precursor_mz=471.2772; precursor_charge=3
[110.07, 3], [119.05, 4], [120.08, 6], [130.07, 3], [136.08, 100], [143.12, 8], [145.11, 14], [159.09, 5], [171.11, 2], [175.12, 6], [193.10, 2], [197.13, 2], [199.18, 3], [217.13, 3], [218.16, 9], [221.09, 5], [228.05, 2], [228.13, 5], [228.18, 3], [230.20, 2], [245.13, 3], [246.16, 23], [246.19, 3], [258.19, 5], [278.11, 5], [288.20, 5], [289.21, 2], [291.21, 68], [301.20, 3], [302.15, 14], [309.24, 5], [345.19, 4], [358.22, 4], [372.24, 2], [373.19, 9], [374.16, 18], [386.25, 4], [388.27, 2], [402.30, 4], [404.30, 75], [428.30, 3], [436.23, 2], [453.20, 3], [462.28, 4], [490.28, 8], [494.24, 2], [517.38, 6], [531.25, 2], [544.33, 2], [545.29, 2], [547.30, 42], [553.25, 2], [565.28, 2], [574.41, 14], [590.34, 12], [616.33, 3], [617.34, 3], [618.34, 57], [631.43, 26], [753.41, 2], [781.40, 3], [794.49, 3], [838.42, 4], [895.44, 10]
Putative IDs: {"[iTRAQ4plex]-TPFGAYGGLLK[iTRAQ4plex]": "99%"}
Precursor mass error: -1.2 ppm; Intensity explained: 82%; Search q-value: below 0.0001; Observed mass: 1410.810 Da; Residues the ladder does not order: P2-F3
Interpreted peaks:
immonium F 120.08
immonium Y 136.08
int(GL-CO) 143.12
tag ion 145.11
int(GL) 171.11
int(YG-CO) 193.10
int(PF-CO) 217.13
a1 218.16
int(YG) 221.09
int(GGL) 228.13
int(PF) 245.13
b1 246.16
int(YGG) 278.11
y1 291.21
int(PFG) 302.15
int(PFGA) 373.19
y2 404.30
a3 462.28
b3 490.28
y3 517.38
b4 547.30
y4 574.41
a5 590.34
b5 618.34
y5 631.43
a6 753.41
b6 781.40
y6 794.49
b7 838.42
b8 895.44

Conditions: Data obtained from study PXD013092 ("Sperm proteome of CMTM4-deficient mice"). Derived from Mus musculus. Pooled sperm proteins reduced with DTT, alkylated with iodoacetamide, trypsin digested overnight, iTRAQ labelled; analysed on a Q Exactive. Recorded for this sample: material: sperm; itraq mix: Cmtm4 knockout and wild type. The enzyme used for digestion was trypsin. Instrument = Q Exactive.